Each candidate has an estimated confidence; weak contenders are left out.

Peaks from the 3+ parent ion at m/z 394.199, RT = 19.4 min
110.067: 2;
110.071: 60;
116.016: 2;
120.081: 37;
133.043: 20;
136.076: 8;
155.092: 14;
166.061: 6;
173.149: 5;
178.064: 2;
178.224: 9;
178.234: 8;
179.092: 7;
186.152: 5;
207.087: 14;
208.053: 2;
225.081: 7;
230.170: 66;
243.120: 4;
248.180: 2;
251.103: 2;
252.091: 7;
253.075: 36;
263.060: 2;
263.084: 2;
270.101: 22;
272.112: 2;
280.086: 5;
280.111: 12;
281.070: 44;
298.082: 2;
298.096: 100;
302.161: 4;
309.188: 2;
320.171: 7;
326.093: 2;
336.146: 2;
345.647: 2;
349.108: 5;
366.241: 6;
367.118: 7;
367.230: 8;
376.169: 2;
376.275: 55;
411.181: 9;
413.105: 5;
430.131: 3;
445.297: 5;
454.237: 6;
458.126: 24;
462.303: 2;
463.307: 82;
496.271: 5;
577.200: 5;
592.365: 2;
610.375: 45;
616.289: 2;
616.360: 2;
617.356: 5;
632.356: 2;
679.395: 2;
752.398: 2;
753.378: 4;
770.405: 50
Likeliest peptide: IC(+57.02)HC(+57.02)FSK(+229.16) - 99%
Modifications: carbamidomethylation on C2, carbamidomethylation on C4 and a TMT 6/10/11-plex tag on K7
Theoretical neutral mass: 1179.5732 Da
Cleavages seen: 5 of 6
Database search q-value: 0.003
Protein's organism: Rattus norvegicus
Precursor neutral mass: 1179.575 Da
Residues the ladder does not order: I1-C2
Peak annotations:
298.096	C(+57.02)H internal
463.307	y_2
230.170	cleaved tag
110.071	immonium H
376.275	y_1
770.405	y_4
610.375	y_3
120.081	immonium F
458.126	C(+57.02)HC(+57.02) internal
270.101	C(+57.02)H-CO internal
133.043	immonium C(cam)
411.181	b_3
454.237	y_5^2
445.297	y_2-H2O
753.378	y_4-NH3
752.398	y_4-H2O
592.365	y_3-H2O

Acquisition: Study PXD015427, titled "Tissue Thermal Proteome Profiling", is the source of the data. The sample analysed here came from Rattus norvegicus. The sample was digested using trypsin. Fragmentation: HCD; instrument: Q Exactive.